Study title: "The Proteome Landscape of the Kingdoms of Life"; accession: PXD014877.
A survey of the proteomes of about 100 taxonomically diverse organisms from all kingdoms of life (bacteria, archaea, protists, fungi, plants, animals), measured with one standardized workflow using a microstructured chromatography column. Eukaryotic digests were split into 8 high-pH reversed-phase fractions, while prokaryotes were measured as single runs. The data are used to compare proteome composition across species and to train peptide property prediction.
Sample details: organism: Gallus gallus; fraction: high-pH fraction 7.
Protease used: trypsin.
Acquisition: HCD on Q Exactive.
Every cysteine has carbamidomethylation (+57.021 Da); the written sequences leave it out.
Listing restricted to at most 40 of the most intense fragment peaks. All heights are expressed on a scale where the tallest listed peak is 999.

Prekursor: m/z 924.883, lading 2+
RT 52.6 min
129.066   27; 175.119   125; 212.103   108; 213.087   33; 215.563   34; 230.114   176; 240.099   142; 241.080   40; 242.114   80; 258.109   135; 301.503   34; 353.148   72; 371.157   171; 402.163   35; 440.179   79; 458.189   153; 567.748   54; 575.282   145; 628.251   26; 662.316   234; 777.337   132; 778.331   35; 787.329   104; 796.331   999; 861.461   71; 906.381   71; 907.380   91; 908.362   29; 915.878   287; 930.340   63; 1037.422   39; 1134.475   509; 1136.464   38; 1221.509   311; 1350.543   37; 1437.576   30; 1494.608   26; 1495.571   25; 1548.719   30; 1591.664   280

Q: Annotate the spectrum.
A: 796.33: y(15)^2 | 1134.48: y(10) | 1221.51: y(11) | 915.88: p-H2O^2 | 1591.66: y(15) | 662.32: y(6) | 230.11: a(2) | 371.16: internal EPGS | 458.19: internal PGSES | 575.28: y(5) | 240.10: b(2)-H2O | 258.11: b(2) | 777.34: y(7) | 175.12: y(1) | 787.33: y(15)-H2O^2 | 242.11: internal PGS | 906.38: y(8) | 567.75: y(10)^2 | 241.08: b(2)-NH3 | 1037.42: y(9) | 1350.54: y(12) | 1437.58: y(13) | 1494.61: y(14) | 628.25: b(6)

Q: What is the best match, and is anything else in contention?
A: QEPGSESPMEDSPSTDR (secure, 99%)

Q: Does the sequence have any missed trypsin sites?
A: Missed cleavages: none.